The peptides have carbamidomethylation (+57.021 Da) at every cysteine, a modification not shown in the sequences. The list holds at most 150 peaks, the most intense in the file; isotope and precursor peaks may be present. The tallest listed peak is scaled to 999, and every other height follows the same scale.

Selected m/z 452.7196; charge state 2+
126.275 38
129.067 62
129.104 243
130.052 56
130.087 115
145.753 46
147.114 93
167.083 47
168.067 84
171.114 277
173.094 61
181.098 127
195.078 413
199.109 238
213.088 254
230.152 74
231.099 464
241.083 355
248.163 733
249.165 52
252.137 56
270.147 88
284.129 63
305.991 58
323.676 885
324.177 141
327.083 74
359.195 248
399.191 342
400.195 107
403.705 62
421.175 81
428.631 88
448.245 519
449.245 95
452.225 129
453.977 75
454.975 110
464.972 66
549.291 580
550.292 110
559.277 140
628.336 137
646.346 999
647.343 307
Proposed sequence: EEPTAETK
Assignment confidence: 0.99
Alternatives: none
Modified residues: none
Calculated mass: 903.4185 Da
Precursor mass error: +6.7 ppm
Bonds covered: 5 of 7
Protein's organism: Homo sapiens
Measured neutral mass: 903.425 Da
Identified fragments:
ion	m/z
y1	147.114
y2	248.163
y4	448.245
y5	549.291
y6	646.346
y6++	323.676
y1-H2O	129.104
y1-NH3	130.087
y2-H2O	230.152
y3-H2O	359.195
y6-H2O	628.336
b2-H2O	241.083
a2	231.099
internal-PT-CO	171.114
internal-TA	173.094
internal-PT-H2O	181.098
internal-PT	199.109
internal-PTA-H2O	252.137
internal-PTA	270.147
internal-EPTA	399.191
y2 M+1	249.165
y6++ M+1	324.177
internal-EPTA M+1	400.195
y4 M+1	449.245
y5 M+1	550.292
y6 M+1	647.343

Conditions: Sample origin: Homo sapiens. Proteolysis: trypsin. Peptide fragmentation: HCD.